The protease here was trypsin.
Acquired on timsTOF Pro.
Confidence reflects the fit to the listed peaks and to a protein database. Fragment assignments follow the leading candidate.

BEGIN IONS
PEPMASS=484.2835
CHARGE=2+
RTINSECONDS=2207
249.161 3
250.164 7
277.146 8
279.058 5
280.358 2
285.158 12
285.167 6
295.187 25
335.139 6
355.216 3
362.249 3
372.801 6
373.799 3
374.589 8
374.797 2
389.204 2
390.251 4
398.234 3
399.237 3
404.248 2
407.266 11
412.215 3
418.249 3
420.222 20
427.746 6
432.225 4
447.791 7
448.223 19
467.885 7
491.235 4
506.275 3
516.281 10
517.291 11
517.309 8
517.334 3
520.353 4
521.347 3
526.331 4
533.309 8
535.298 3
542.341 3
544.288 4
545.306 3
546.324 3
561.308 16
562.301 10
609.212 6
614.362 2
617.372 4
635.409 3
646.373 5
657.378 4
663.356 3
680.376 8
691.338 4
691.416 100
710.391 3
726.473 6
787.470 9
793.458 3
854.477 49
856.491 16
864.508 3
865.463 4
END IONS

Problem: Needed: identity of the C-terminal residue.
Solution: Lysine, written K.

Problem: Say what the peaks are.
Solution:
407.266  y3
520.353  y4
691.416  y6
854.477  y7
427.746  y7++
448.223  b4
561.308  b5
617.372  y5-NH3
249.161  a2
533.309  a5
285.158  internal-GNI
335.139  internal-YGN

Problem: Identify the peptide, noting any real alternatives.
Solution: {"LYGNIIFK": "95%"}

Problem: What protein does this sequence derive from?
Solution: FucU, fucose operon fucU protein (fucU, Q57CG6), residues 127 to 134.

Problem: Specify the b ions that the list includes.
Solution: b4 and b5.

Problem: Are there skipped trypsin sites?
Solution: None were missed.

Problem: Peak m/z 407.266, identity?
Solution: That's y3 at m/z 407.266, in other words the last 3 residues (IFK), charge 1+.